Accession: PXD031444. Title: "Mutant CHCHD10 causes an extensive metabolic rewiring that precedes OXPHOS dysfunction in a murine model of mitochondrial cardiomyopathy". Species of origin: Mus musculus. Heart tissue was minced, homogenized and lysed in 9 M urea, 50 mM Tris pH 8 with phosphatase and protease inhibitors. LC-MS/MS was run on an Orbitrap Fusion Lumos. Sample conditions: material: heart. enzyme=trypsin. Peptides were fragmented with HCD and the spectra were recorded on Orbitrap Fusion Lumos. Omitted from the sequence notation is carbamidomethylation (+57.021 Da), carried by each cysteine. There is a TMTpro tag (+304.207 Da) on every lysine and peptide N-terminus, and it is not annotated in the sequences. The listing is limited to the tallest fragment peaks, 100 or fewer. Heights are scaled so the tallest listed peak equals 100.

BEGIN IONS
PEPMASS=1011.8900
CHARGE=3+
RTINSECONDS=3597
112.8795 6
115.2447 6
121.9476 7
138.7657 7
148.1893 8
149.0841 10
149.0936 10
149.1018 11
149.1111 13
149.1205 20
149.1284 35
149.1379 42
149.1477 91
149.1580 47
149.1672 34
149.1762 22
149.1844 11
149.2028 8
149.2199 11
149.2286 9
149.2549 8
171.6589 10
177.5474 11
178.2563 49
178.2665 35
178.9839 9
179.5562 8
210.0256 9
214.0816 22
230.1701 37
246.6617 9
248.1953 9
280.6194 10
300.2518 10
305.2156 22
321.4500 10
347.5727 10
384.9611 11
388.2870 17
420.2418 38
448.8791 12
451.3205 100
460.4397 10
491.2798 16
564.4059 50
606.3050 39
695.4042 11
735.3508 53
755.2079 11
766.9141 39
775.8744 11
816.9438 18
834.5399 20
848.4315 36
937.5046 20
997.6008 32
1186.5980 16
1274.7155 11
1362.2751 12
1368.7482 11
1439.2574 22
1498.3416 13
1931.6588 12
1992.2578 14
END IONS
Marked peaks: 451.32 (y_1 +K), 564.41 (y_2 +L), 834.54 (y_5 +GNV), 997.60 (y_6 +Y), 1274.72 (y_8 +NY), 420.24 (b_1 +D), 491.28 (b_2 +A), 606.31 (b_3 +D), 735.35 (b_4 +E), 848.43 (b_5 +I), 766.91 (b_8(2+) +HKD), 937.50 (b_11(2+) +VQN), 305.22 (tag ion)
Top candidate: DADEIHKDVQNYYGNVLK [0.99]
Monoisotopic mass: 3032.6389 Da
Error: +3.1 ppm
Protein match: Arsenite methyltransferase (As3mt, Q91WU5)
Species: Mus musculus
Order not fixed by the main ion series: H6-D8, V9-Q10, G14-V16